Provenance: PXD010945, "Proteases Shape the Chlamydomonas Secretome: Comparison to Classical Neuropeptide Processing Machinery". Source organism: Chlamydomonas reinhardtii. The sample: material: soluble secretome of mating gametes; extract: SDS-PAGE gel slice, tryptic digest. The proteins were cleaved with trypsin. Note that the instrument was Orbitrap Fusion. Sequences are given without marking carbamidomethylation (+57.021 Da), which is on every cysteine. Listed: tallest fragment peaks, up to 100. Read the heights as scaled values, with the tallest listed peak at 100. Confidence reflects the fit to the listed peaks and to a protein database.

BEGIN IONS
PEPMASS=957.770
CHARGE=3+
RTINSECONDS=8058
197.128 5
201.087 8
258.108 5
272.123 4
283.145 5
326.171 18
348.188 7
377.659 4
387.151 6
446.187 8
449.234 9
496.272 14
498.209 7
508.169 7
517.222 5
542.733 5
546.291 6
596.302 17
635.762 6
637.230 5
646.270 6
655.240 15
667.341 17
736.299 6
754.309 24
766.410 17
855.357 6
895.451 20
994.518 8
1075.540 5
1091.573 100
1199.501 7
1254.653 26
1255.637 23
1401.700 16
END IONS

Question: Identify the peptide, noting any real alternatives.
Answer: SGSM[Oxidation]EFVTSAADAEAFYPVEVAFTSNK
Certainty: 0.99

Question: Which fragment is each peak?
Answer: 1091.573 is y10, 754.309 is b7, 895.451 is y8, 326.171 is int PVE, 667.341 is y6, 596.302 is y5, 766.410 is y7, 1401.700 is y12, 655.240 is b6, 449.234 is y4, 201.087 is int AE, 994.518 is y9, 1199.501 is b12, 508.169 is b5, 348.188 is y3, 855.357 is b8, 546.291 is y10²⁺, 387.151 is int ADAE, 736.299 is b7-H2O, 197.128 is int PV, 258.108 is int AAD, 637.230 is b6-H2O, 272.123 is int AEA

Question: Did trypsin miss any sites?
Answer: No, none.

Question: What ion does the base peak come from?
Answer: m/z 1091.573, ion y10, the last 10 residues (PVEVAFTSNK), charge 1+.

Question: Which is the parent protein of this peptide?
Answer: Coatomer subunit delta (CHLRE_02g089100v5, A8I901), residues 450 to 476.